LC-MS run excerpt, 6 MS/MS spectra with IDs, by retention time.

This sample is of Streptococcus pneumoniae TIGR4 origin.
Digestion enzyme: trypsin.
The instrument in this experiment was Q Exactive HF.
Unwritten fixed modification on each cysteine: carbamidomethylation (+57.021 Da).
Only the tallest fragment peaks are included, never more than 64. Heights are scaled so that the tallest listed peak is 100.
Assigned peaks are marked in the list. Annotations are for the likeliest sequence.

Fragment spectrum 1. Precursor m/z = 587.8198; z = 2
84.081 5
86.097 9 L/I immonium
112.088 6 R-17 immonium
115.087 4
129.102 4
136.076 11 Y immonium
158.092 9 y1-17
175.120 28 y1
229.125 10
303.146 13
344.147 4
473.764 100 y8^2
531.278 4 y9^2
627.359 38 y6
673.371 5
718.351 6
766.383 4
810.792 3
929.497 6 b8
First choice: LDYRPNAVAR
Confidence: firm
Theoretical neutral mass: 1173.6255 Da | Cleavages seen: 5 of 9

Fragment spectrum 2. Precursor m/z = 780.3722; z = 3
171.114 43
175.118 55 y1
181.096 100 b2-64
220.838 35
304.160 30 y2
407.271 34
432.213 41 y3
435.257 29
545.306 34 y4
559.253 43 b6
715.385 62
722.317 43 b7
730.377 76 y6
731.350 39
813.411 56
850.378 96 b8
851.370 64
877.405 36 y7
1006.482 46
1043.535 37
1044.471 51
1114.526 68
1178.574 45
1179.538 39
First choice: M(+15.99)PSAVGYQPTLATEM(+15.99)GQLQER
Confidence: good
Theoretical neutral mass: 2338.0933 Da | Cleavages seen: 9 of 20

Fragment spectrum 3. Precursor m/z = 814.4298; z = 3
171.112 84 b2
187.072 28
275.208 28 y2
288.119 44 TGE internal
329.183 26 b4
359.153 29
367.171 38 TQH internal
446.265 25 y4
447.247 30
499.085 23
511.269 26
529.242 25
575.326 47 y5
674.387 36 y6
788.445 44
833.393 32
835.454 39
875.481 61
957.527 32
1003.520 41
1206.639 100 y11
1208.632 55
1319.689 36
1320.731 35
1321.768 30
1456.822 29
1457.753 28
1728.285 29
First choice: VATGEAGGITQHIGAYQIVENGKK
Confidence: good
Theoretical neutral mass: 2440.2710 Da | Cleavages seen: 7 of 23

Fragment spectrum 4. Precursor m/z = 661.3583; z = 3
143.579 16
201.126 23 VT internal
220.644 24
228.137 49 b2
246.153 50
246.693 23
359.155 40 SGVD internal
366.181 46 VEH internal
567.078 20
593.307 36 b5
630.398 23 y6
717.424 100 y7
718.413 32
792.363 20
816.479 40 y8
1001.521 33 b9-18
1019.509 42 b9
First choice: VQVEHPVTEFVSGVDIVK
Confidence: good
Theoretical neutral mass: 1981.0520 Da | Cleavages seen: 6 of 17

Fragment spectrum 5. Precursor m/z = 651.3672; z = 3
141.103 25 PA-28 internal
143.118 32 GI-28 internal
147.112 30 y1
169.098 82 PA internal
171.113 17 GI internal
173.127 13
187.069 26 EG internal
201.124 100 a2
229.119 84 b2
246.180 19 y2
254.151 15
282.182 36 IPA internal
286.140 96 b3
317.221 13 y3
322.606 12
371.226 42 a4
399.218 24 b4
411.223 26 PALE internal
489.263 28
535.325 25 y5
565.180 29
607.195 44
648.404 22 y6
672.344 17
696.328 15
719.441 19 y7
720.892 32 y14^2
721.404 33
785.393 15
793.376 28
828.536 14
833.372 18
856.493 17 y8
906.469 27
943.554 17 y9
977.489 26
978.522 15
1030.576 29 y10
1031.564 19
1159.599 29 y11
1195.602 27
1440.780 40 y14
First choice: VEGIIPALESSHAIAFAVK
Confidence: firm
Theoretical neutral mass: 1951.0779 Da | Cleavages seen: 14 of 18

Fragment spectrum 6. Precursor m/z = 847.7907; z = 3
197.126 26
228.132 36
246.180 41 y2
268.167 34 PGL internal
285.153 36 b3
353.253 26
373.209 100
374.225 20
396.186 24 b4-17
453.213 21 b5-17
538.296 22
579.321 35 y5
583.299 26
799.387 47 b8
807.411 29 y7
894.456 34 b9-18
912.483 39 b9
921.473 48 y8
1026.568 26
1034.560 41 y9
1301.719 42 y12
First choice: QGVQGITDLITNPGLINLDFADVK
Confidence: good
Theoretical neutral mass: 2540.3486 Da | Cleavages seen: 9 of 23